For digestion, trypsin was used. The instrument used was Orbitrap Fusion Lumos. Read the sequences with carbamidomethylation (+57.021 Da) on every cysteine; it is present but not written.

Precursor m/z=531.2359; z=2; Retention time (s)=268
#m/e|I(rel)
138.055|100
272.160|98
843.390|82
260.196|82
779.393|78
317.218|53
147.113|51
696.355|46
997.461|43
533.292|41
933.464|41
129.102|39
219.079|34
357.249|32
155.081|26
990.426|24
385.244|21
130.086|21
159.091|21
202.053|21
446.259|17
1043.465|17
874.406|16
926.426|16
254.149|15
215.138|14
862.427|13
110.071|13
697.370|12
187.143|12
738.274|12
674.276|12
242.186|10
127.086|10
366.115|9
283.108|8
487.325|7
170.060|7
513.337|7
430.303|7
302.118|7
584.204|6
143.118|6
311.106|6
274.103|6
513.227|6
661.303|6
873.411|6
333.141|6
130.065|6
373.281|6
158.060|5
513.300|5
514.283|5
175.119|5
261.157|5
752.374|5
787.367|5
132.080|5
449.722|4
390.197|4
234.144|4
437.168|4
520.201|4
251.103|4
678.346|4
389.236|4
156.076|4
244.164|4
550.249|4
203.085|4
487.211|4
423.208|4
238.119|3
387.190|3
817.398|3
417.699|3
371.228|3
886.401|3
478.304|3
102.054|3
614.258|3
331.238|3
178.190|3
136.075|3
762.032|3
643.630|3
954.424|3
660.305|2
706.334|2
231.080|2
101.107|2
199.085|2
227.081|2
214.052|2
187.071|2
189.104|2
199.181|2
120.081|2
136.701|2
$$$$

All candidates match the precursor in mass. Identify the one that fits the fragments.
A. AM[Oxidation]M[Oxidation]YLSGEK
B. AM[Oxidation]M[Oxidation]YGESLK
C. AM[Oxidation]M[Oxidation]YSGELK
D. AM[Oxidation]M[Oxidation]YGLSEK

Option C, AM[Oxidation]M[Oxidation]YSGELK. Matched b and y fragment ions: 7 for A, 8 for B, 10 for C and 7 for D.

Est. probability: 0.95
Annotation:
* 147.113 = y1
* 260.196 = y2
* 389.236 = y3
* 446.259 = y4
* 533.292 = y5
* 696.355 = y6
* 843.390 = y7
* 990.426 = y8
* 219.079 = b2
* 366.115 = b3
* 129.102 = y1-H2O
* 130.086 = y1-NH3
* 242.186 = y2-H2O
* 371.228 = y3-H2O
* 678.346 = y6-H2O
* 779.393 = y7-CH4SO
* 926.426 = y8-CH4SO
* 155.081 = b2-CH4SO
* 302.118 = b3-CH4SO
* 738.274 = b7-CH4SO
* 274.103 = int(SGE)
* 387.190 = int(SGEL)
* 437.168 = int(YSGE)
* 101.107 = Imm-K
* 102.054 = Imm-E
* 136.075 = Imm-Y